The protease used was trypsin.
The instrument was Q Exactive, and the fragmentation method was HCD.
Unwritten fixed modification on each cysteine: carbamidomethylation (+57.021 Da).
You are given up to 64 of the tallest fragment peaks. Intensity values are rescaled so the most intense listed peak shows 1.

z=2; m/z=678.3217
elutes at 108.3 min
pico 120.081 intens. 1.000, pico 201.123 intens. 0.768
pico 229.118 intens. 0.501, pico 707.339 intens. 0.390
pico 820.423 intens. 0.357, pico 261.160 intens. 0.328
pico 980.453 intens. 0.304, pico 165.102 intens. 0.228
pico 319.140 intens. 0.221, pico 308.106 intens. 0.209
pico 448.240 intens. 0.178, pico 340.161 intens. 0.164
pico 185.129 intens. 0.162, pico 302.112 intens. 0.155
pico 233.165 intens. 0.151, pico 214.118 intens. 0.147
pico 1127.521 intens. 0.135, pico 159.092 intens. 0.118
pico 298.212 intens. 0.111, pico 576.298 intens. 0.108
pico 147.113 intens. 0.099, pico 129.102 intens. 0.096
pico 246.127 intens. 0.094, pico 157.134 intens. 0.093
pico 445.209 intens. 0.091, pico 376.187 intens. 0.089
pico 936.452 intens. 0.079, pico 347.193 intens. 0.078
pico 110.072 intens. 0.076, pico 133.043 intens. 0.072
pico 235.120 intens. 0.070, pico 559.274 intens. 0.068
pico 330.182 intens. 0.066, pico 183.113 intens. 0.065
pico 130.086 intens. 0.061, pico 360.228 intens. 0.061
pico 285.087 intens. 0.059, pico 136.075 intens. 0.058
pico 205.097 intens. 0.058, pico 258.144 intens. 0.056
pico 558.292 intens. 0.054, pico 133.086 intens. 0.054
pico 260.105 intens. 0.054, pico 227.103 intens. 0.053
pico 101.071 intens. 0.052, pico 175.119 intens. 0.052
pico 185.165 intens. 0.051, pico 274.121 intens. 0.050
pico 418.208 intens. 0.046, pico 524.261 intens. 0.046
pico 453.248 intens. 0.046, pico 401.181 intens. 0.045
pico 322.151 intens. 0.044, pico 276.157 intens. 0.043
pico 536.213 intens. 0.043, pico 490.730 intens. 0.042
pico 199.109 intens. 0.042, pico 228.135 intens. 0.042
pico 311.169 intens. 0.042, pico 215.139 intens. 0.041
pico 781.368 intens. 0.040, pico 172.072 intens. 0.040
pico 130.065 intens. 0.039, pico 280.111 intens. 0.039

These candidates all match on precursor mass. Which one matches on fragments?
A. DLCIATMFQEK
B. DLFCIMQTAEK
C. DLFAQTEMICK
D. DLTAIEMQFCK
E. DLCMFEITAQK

B, DLFCIMQTAEK. Matched b and y ions by option: 4 for A, 13 for B, 7 for C, 3 for D and 3 for E.

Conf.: 99%
Peaks accounted for: [(147.11, "y1"), (276.16, "y2"), (347.19, "y3"), (448.24, "y4"), (576.30, "y5"), (707.34, "y6"), (820.42, "y7"), (980.45, "y8"), (490.73, "y8^2"), (1127.52, "y9"), (229.12, "b2"), (376.19, "b3"), (536.21, "b4"), (129.10, "y1-18"), (130.09, "y1-17"), (258.14, "y2-18"), (558.29, "y5-18"), (559.27, "y5-17"), (201.12, "a2"), (233.17, "LF-28 internal"), (246.13, "CI-28 internal"), (260.11, "MQ internal"), (261.16, "LF internal"), (274.12, "CI internal"), (280.11, "FC-28 internal"), (308.11, "FC internal"), (101.07, "imm(Q)"), (120.08, "imm(F)"), (133.04, "imm(C(cam))")]